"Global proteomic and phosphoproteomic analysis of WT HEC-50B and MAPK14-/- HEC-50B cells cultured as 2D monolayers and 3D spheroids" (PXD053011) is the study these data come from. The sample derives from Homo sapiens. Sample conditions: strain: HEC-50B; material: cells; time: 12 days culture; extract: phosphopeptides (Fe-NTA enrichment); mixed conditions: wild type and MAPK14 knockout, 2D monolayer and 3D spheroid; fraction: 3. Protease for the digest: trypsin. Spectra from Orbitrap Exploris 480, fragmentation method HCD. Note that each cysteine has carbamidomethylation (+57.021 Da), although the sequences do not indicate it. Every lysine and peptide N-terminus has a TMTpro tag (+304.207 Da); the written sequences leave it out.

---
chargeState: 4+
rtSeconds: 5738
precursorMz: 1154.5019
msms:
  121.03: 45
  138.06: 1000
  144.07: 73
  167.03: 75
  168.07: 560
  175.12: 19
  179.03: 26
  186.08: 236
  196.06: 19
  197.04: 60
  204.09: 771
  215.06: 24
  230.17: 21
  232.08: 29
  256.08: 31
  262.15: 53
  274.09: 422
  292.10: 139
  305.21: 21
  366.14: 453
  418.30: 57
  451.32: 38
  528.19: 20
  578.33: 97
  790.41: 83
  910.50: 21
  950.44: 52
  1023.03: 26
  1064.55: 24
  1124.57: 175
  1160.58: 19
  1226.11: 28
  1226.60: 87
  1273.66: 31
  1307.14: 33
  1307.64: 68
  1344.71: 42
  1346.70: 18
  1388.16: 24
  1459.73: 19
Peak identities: 138.06 [HexNAc fragment oxonium] | 144.07 [HexNAc fragment oxonium] | 168.07 [HexNAc-2H2O oxonium] | 175.12 [y1] | 186.08 [HexNAc-H2O oxonium] | 204.09 [HexNAc oxonium] | 262.15 [y2] | 274.09 [NeuAc-H2O oxonium] | 292.10 [NeuAc oxonium] | 305.21 [whole tag] | 366.14 [HexHexNAc oxonium] | 418.30 [b1] | 528.19 [Hex2HexNAc oxonium] | 578.33 [b2] | 790.41 [b4] | 950.44 [b5] | 1023.03 [Y0++] | 1124.57 [Y1++] | 1160.58 [b7] | 1226.11 [Y2++] | 1273.66 [b8] | 1307.14 [Y3++] | 1307.64 [Y3++ M+1] | 1344.71 [b9] | 1388.16 [Y4++]
Match: LCPDCPLLAPLNDSR plus an N-glycan near 2570 Da; its composition is open - good, 90%
Neutral mass: 4613.978 Da